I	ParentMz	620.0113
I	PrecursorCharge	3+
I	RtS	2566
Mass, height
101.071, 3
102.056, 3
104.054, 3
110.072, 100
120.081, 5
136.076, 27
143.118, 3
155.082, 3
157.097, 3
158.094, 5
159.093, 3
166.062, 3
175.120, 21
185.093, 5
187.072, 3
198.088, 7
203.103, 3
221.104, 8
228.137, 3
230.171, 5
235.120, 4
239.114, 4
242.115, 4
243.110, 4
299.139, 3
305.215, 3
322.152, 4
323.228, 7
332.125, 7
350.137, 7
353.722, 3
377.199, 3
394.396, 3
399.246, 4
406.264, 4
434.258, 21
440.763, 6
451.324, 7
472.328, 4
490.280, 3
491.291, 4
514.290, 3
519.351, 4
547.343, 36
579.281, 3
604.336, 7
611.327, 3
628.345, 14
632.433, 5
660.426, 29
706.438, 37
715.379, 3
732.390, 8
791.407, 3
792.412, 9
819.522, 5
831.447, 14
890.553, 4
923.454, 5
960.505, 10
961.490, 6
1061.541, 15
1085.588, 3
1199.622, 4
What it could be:
#1 (+304.21)-ELLHTEVQNLMAR: confident, 99%
Modified residues: a TMTpro tag on the N-terminus
Calculated mass: 1857.0103 Da
Error: +0.9 ppm
Backbone bonds with an ion: 11 of 12
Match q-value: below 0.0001
Order taken from the database: M11-A12
Peak identities:
  101.07 Q immonium
  102.06 E immonium
  104.05 M immonium
  110.07 H immonium
  158.09 y1-NH3
  175.12 y1
  221.10 int(HT-H2O)
  228.14 int(VQ)
  239.11 int(HT)
  243.11 int(QN)
  305.22 cleaved tag
  377.20 y3
  399.25 b4²⁺
  406.26 a1
  434.26 b1
  440.76 b5-H2O²⁺
  490.28 y4
  514.29 b6²⁺
  519.35 a2
  547.34 b2
  604.34 y5
  632.43 a3
  660.43 b3
  732.39 y6
  831.45 y7
  960.51 y8
  1061.54 y9

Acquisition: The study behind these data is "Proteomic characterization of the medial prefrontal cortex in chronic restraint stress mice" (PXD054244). Source organism: Mus musculus. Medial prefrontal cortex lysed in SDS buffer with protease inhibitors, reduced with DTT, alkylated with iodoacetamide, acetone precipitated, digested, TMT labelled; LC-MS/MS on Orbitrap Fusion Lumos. Sample conditions: material: medial prefrontal cortex. Peptides were generated by digestion with trypsin. Tandem mass spectra were obtained on Orbitrap Fusion Lumos.